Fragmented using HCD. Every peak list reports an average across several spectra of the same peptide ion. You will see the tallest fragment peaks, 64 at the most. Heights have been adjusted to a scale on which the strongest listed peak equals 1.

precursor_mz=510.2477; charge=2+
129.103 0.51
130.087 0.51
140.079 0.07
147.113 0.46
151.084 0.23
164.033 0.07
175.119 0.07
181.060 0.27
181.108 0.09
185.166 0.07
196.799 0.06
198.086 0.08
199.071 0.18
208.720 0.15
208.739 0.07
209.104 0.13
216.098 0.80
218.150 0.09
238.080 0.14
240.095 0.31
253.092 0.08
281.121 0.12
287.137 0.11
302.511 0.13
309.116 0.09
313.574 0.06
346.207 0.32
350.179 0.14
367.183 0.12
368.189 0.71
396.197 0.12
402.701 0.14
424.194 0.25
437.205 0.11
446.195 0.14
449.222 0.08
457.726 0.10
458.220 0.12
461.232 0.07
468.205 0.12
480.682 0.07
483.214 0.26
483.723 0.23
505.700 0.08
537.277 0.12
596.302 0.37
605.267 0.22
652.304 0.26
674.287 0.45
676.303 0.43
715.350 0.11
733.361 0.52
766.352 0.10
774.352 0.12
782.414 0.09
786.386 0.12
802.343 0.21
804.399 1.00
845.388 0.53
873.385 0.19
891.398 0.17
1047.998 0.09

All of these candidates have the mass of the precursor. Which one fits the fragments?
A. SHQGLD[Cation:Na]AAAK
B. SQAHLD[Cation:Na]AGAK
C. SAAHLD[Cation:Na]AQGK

Answer: B
Matching the b and y ions to the spectrum gives 5 for A, 16 for B and 4 for C.

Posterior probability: 0.99
Explained peaks: y1-H2O 129.103, y1-NH3 130.087, y1 147.113, AH-CO internal 181.108, b2-H2O 198.086, b2-NH3 199.071, AH internal 209.104, b2 216.098, y2 218.150, b3 287.137, y4 346.207, y7^2 367.183, a4 396.197, y8^2 402.701, b4 424.194, y9-H2O^2 457.726, y9-NH3^2 458.220, y5 483.214, b5 537.277, y6 596.302, b6 674.287, y7-H2O 715.350, y7 733.361, a8 774.352, y8-H2O 786.386, b8 802.343, y8 804.399, a9 845.388, b9 873.385